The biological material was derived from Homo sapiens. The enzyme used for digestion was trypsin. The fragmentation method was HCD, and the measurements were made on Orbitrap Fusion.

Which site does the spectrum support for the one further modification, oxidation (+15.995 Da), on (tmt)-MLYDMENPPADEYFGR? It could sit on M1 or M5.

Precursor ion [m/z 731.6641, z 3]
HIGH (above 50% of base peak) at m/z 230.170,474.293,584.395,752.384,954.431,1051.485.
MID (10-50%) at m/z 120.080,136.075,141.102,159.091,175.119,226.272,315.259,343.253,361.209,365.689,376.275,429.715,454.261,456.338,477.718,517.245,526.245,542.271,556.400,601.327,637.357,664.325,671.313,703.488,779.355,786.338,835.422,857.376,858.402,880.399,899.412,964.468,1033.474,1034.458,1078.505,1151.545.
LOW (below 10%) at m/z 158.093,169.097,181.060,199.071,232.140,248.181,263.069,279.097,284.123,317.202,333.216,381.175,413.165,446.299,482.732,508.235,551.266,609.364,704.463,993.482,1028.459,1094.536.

M5 is the site: (tmt)-MLYDM(ox)ENPPADEYFGR. The evidence from b2 at 474.293, b3 at 637.357 and b4 at 752.384 fits M5 and not M1.

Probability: 99%
Peak identities: 120.080 (imm(F)); 136.075 (imm(Y)); 141.102 (int. PA-CO); 158.093 (y1-NH3); 169.097 (int. PA); 175.119 (y1); 230.170 (intact tag); 232.140 (y2); 263.069 (int. DM(ox)); 279.097 (int. YD); 284.123 (int. PAD); 333.216 (a1); 361.209 (b1); 381.175 (int. PPAD); 413.165 (int. PADE); 446.299 (a2); 474.293 (b2); 477.718 (y8^2+); 526.245 (y9^2+); 542.271 (y4); 609.364 (a3); 637.357 (b3); 671.313 (y5); 752.384 (b4); 786.338 (y6); 835.422 (b5-CH4SO); 857.376 (y7); 899.412 (b5); 954.431 (y8); 964.468 (b6-CH4SO); 1028.459 (b6); 1033.474 (y9-H2O); 1034.458 (y9-NH3); 1051.485 (y9); 1078.505 (b7-CH4SO)